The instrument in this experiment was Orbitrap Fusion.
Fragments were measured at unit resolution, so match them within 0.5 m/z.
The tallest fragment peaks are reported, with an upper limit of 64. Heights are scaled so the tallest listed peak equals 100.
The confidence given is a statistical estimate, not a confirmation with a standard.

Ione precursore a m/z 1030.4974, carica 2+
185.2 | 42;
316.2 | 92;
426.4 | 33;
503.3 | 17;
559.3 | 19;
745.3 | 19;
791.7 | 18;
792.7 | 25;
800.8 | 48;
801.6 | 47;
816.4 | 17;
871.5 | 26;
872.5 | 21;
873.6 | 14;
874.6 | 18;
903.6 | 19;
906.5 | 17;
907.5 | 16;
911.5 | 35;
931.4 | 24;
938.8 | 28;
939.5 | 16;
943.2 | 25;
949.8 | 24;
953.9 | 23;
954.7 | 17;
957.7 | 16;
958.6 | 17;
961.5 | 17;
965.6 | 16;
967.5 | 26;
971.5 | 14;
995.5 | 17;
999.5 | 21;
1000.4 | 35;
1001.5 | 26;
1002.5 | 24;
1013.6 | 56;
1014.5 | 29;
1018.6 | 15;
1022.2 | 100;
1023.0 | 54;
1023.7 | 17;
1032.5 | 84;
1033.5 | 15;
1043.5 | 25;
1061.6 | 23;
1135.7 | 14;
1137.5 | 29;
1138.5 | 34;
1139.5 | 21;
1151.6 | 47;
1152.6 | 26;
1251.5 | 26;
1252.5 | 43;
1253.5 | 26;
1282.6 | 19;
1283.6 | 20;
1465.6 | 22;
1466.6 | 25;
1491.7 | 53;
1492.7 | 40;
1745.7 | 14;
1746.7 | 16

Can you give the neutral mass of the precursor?
Computed: 2058.980 Da. Method: (m/z − 1.00728) × 2.

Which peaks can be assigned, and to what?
{"y2+": 316.2, "y1+ or b2+": 185.2, "y8+": 1000.4, "y9+": 1137.5, "y15++ or b16++": 938.8, "y7+": 871.5, "y8+ iso1": 1001.5, "y10+": 1251.5, "b9-NH3+": 1043.5, "y4+": 559.3, "y12++": 745.3, "b8-NH3+": 906.5}

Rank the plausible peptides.
1. ALEEETK[+8.0142]NHEAQIQDMR[+10.0083], confident, 99%

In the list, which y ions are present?
y2, y4, y7, y8, y9, y10 and y12.

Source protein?
Myosin-10 (MYH10, P35580), residues 1182 to 1198.

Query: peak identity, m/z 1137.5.
The ion y9+ accounts for m/z 1137.5: the last 9 residues (HEAQIQDMR), charge 1+.